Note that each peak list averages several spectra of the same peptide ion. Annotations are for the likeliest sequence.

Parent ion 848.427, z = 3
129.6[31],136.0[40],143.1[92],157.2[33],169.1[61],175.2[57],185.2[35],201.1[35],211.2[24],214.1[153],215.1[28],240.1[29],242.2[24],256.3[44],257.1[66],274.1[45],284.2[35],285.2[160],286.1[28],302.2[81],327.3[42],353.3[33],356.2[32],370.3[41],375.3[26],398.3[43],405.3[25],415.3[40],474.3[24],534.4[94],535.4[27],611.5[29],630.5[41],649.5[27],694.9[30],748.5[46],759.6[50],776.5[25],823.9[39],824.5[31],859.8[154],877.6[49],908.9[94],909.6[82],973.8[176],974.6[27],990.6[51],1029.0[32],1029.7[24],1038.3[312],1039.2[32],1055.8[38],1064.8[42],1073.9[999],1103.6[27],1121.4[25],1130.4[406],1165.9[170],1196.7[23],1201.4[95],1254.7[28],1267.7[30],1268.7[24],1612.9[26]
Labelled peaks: 143.1 (b2); 157.2 (y1-H2O); 175.2 (y1); 214.1 (b3); 285.2 (b4); 370.3 (a5); 398.3 (b5); 405.3 (y3); 534.4 (y4); 535.4 (y4 13C); 630.5 (y10 2+); 694.9 (y11 2+); 748.5 (y6); 759.6 (y12 2+); 823.9 (y13 2+); 859.8 (y14 2+); 877.6 (y7); 908.9 (y15 2+); 973.8 (y16 2+); 990.6 (y8); 1029.0 (y17-H2O 2+); 1038.3 (y17 2+); 1073.9 (y18 2+); 1103.6 (y9); 1130.4 (y19 2+); 1165.9 (y20 2+); 1201.4 (y21 2+)
Ranked matches:
* AAAAIAEEVAEEERIIEVDEVMR, high
PTMs: none
Explained intensity: 73%

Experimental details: Species: Zea mays. Fragmented using HCD. Expect fragment mass errors of up to 0.5 m/z.